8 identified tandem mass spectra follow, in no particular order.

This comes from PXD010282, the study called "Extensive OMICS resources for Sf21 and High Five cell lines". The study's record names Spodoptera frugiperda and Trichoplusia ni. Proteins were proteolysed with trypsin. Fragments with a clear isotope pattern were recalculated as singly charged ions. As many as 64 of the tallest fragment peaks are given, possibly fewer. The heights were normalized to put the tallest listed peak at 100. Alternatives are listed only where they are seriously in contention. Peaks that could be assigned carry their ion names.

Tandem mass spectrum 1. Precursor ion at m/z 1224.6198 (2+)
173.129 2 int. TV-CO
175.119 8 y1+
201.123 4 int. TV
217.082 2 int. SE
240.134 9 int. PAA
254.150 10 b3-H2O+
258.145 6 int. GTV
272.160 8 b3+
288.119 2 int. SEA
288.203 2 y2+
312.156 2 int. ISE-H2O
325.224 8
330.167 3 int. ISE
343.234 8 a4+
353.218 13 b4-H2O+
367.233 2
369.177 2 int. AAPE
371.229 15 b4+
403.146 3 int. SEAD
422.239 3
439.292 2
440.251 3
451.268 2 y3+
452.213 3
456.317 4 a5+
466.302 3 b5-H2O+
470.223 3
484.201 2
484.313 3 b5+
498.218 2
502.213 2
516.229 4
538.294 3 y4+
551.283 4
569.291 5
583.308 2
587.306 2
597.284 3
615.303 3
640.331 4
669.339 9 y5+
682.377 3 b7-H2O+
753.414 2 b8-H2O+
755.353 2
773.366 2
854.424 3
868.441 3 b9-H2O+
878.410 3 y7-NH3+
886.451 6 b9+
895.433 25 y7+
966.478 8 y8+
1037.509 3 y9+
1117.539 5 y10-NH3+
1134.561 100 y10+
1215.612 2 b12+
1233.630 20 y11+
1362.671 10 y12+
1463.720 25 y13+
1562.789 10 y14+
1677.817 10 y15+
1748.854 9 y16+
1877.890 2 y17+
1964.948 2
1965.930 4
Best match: IGTVISEADVTEVPAAPEMSYIR
Certainty: almost certain, 99%

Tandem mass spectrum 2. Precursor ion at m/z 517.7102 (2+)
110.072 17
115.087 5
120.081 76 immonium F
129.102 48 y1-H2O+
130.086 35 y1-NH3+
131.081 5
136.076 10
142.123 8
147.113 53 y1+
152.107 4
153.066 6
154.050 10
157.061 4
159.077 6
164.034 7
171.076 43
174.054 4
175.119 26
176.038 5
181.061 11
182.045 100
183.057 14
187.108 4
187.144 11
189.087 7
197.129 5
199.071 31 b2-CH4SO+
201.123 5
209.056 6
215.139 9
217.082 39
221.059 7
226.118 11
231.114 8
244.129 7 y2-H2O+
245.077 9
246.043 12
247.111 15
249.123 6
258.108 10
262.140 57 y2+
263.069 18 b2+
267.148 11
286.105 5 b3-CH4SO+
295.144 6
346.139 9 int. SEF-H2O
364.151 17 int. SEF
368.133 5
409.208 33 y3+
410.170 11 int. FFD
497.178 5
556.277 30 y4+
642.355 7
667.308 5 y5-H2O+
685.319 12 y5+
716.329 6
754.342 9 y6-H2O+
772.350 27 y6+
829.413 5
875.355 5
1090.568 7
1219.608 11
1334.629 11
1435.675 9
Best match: DM[+15.9949]SEFFDK
Certainty: almost certain, 99%

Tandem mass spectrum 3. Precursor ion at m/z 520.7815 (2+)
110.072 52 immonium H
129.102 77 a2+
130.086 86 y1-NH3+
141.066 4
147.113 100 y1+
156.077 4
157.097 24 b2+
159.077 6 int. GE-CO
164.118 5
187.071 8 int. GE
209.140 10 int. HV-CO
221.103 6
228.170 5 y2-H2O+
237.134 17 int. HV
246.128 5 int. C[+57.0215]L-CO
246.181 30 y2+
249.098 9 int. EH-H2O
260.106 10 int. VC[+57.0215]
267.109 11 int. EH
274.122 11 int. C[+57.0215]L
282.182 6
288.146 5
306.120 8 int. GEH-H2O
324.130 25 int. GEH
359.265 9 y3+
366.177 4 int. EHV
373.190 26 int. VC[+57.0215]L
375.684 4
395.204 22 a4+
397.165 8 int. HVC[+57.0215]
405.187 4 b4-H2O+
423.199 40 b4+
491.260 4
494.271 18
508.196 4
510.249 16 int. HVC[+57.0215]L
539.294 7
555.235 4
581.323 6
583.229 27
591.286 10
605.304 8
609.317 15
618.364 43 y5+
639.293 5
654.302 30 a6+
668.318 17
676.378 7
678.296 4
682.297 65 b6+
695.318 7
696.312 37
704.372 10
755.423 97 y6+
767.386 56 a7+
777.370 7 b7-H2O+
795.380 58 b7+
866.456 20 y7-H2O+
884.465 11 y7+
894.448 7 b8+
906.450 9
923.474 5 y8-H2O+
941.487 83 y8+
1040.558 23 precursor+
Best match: VGEHVC[+57.0215]LVK
Certainty: almost certain, 98%

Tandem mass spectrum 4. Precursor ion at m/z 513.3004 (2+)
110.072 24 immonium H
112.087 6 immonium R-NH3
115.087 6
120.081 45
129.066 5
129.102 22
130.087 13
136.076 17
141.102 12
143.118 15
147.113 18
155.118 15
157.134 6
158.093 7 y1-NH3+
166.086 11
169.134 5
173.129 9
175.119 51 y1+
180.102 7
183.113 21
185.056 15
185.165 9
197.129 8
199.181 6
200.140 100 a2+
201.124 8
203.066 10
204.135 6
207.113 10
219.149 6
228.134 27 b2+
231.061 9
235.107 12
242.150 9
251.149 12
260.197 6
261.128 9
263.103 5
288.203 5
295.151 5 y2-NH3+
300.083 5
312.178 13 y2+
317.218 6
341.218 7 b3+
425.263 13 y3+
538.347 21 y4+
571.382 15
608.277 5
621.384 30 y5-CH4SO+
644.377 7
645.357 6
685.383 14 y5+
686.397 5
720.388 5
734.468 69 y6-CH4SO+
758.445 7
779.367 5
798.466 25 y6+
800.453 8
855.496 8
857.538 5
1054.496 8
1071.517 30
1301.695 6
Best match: NILM[+15.9949]LIHR
Certainty: almost certain, 99%

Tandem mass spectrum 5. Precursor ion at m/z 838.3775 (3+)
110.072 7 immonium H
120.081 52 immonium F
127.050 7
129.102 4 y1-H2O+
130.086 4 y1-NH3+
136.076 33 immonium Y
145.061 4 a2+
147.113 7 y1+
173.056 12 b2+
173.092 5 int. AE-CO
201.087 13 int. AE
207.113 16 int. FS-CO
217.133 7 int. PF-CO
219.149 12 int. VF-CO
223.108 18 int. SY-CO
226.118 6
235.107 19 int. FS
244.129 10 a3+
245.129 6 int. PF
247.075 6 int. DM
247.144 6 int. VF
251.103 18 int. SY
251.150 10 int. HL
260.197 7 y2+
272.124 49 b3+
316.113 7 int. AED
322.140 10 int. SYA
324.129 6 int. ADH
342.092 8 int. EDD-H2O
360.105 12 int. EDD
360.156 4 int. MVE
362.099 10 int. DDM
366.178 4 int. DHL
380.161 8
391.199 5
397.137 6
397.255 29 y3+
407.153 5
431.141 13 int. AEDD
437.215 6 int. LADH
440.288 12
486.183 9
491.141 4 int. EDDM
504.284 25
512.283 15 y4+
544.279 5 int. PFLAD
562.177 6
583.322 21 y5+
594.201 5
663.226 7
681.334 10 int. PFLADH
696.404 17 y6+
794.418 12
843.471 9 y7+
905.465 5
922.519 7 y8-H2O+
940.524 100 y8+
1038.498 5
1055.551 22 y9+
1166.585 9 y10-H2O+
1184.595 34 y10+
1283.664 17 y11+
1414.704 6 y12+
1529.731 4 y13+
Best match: GDVFSYAEDDMVEDPFLADHLK
Certainty: almost certain, 99%

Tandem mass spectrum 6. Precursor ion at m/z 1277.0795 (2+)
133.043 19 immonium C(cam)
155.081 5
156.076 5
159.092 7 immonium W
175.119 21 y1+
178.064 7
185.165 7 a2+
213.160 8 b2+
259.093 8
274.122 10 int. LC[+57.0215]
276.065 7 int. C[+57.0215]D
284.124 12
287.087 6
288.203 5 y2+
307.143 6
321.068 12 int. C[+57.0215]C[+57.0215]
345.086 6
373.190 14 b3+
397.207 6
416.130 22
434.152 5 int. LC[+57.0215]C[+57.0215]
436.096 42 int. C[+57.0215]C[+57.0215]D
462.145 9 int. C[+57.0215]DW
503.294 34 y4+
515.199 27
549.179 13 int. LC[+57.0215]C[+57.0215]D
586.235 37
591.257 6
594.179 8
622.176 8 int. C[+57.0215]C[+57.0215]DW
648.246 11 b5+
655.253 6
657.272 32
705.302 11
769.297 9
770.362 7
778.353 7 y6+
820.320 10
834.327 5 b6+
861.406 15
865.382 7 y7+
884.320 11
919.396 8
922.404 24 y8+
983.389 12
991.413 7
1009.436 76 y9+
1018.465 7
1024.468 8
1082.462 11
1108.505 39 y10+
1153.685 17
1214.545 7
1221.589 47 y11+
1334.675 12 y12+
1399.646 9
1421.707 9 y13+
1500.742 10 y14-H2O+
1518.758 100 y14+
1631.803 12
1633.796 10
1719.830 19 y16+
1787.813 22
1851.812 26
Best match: VLC[+57.0215]C[+57.0215]DWSNPSLLVSGSC[+57.0215]DNTLR
Certainty: almost certain, 99%

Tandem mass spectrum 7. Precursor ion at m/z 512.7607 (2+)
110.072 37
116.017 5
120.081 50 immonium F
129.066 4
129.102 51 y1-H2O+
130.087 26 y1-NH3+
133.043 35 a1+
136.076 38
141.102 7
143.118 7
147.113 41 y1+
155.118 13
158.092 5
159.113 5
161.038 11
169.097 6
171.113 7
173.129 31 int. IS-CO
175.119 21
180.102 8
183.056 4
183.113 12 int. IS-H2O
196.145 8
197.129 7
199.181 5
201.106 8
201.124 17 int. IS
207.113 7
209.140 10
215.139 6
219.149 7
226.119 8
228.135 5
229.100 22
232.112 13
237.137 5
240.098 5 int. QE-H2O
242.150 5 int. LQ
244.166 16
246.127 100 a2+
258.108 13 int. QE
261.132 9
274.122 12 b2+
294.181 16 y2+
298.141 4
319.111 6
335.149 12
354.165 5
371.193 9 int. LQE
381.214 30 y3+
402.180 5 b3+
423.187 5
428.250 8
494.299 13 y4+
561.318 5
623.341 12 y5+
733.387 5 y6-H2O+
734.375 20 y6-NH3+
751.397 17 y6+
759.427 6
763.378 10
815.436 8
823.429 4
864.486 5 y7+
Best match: C[+57.0215]LQEISFK
Certainty: almost certain, 99%

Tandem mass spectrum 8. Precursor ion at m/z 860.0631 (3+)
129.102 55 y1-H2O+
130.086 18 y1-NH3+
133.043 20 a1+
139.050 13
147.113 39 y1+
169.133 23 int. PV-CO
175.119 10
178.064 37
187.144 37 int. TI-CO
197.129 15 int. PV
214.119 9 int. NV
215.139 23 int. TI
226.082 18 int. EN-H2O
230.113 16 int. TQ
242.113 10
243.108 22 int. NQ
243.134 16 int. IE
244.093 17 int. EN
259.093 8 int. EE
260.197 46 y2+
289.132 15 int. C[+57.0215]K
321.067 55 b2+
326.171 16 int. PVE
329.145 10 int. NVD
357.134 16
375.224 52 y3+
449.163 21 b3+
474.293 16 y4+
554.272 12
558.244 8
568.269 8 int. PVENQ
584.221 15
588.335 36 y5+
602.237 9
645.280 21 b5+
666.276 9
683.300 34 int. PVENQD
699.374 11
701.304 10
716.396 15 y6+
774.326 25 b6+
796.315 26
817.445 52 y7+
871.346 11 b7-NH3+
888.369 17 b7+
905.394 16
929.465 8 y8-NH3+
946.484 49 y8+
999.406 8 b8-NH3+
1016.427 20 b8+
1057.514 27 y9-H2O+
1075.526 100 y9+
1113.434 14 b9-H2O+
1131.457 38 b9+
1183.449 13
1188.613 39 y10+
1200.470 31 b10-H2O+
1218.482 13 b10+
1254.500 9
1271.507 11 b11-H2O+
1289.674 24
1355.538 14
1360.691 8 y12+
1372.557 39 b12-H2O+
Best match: C[+57.0215]C[+57.0215]KPVENQDSATIEETQNVDLK
Certainty: almost certain, 99%